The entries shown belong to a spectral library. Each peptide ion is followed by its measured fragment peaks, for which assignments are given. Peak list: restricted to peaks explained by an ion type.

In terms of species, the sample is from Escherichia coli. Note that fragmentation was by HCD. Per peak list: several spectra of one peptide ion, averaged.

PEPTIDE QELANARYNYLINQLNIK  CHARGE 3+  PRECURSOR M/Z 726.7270
101.071 23 a1
102.055 16 immonium E
129.102 49 y1-H2O
130.086 16 y1-NH3
136.076 98 immonium Y
147.113 31 y1
230.114 26 a2
240.098 19 b2-H2O
241.082 14 b2-NH3
243.109 14 int NQ
258.109 25 b2
260.197 17 y2
354.166 24 b3-NH3
374.240 22 y3
487.325 14 y4
603.289 13 b10-H2O(2+)
603.782 21 b10-NH3(2+)
659.831 16 b11-H2O(2+)
716.369 13 b12-H2O(2+)
720.724 100 precursor-H2O(3+)
729.425 52 y6
837.423 20 b14-H2O(2+)
842.511 54 y7
868.977 22 y14(2+)
904.495 36 y15(2+)
951.486 17 b16-NH3(2+)
955.588 14 y8
961.036 44 y16(2+)
1043.489 27 b9-NH3
1206.554 25 b10-NH3
1319.640 13 b11-NH3
Probability correct: 99%

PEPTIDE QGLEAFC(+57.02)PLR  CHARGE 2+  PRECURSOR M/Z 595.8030
84.045 42 immonium E-H2O
86.097 100 immonium L/I
101.071 54 a1
102.055 28 immonium E
120.081 27 immonium F
143.118 16 int GL-CO
158.092 7 a2
168.077 18 b2-H2O
171.113 10 int GL
175.119 38 y1
186.087 17 b2
215.139 38 int LE-CO
225.123 18 int LE-H2O
243.133 16 int LE
282.145 16 b3-NH3
288.203 7 y2
299.171 12 b3
368.229 7 y3-NH3
385.256 23 y3
411.187 11 b4-NH3
545.287 20 y4
586.797 31 precursor-H2O(2+)
692.355 28 y5
763.394 34 y6
892.433 22 y7
1005.518 8 y8
Probability correct: 99%

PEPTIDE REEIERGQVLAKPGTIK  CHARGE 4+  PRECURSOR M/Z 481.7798
147.113 48 y1
256.130 30 b4-NH3(2+)
258.164 42 y5(2+)
260.198 10 y2
341.219 17 int QVL
369.215 14 int PGTI
415.193 16 b3
418.267 18 y4
497.310 16 y5-H2O
499.756 69 b8(2+)
515.321 100 y5
549.291 59 b9(2+)
605.833 74 b10(2+)
641.352 82 b11(2+)
643.415 10 y6
657.323 9 b5
705.399 70 b12(2+)
714.451 18 y7
Probability correct: 99%

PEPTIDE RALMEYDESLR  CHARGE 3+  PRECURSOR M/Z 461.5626
102.055 17 immonium E
104.053 32 immonium M
136.076 100 immonium Y
158.092 9 y1-NH3
175.119 45 y1
288.203 16 y2
313.234 8 a3
341.229 24 b3
375.234 21 y3
472.270 27 b4
504.277 27 y4
573.318 13 a5
601.312 40 b5
619.304 29 y5
782.367 10 y6
Probability correct: 99%

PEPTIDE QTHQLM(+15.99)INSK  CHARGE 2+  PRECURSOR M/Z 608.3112
84.045 14 immonium Q-NH3
84.081 81 immonium K-NH3
86.097 69 immonium L/I
87.055 7 immonium N
101.071 9 a1
110.071 95 immonium H
129.102 100 y1-H2O
130.086 31 y1-NH3
147.113 37 y1
212.102 12 b2-H2O
216.134 12 y2-H2O
234.145 38 y2
239.113 10 int TH
266.125 17 int HQ
331.158 15 y3-NH3
348.188 19 y3
349.161 8 b3-H2O
350.145 15 b3-NH3
367.172 16 b3
444.241 7 y4-NH3
461.270 9 y4
461.757 11 y8-CH4SO(2+)
477.220 10 b4-H2O
478.204 24 b4-NH3
493.754 12 y8(2+)
544.307 11 y5-CH4SO
590.302 8 b5-H2O
591.289 17 b5-NH3
599.301 11 precursor-H2O(2+)
657.392 11 y6-CH4SO
721.389 6 y6
738.324 9 b6-NH3
785.444 7 y7-CH4SO
Probability correct: 99%